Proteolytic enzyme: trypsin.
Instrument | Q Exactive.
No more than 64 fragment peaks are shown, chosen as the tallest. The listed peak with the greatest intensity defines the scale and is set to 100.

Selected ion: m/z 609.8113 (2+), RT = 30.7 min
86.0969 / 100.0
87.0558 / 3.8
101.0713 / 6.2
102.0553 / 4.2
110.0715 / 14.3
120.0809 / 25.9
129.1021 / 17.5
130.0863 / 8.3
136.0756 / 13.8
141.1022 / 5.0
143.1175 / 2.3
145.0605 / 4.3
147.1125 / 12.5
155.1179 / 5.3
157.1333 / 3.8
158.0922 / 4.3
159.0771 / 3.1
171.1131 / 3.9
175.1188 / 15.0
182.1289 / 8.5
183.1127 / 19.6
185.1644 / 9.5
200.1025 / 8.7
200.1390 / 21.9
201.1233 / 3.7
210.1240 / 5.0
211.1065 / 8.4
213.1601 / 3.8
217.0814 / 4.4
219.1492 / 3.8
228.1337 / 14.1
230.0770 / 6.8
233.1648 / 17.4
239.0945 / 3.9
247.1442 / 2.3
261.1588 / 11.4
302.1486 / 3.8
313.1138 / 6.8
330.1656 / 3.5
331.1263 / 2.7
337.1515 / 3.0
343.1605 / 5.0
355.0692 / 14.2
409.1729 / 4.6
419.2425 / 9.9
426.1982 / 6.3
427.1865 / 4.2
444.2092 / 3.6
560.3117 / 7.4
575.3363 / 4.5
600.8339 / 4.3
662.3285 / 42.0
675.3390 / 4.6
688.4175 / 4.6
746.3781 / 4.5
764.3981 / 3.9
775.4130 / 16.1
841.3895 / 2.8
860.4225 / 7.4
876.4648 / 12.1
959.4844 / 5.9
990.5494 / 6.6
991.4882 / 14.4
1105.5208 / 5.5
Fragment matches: 175.1188 is y(1) +R | 419.2425 is y(3) +IM | 662.3285 is y(6) +GAD | 775.4130 is y(7) +L | 876.4648 is y(8) +T | 991.4882 is y(9) +D | 1105.5208 is y(10) +N | 228.1337 is b(2) +IN | 343.1605 is b(3) +D | 444.2092 is b(4) +T | 158.0922 is y(1)-NH3 | 210.1240 is b(2)-H2O | 211.1065 is b(2)-NH3 | 426.1982 is b(4)-H2O | 427.1865 is b(4)-NH3 | 200.1390 is a(2) | 143.1175 is LG-CO internal | 171.1131 is LG internal | 217.0814 is DT internal | 230.0770 is ND internal | 313.1138 is NDT-H2O internal | 330.1656 is DTL internal | 331.1263 is NDT internal | 86.0969 is Imm-L/I | 87.0558 is Imm-N
Top candidate: INDTLGADIMR
Confidence: confident
Chemical formula: C50H87N15O18S
Calculated mass: 1217.6074 Da
Mass error: +0.5 ppm
Explained intensity: 52%
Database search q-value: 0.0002
Order not fixed by the main ion series: G6-D8, I9-M10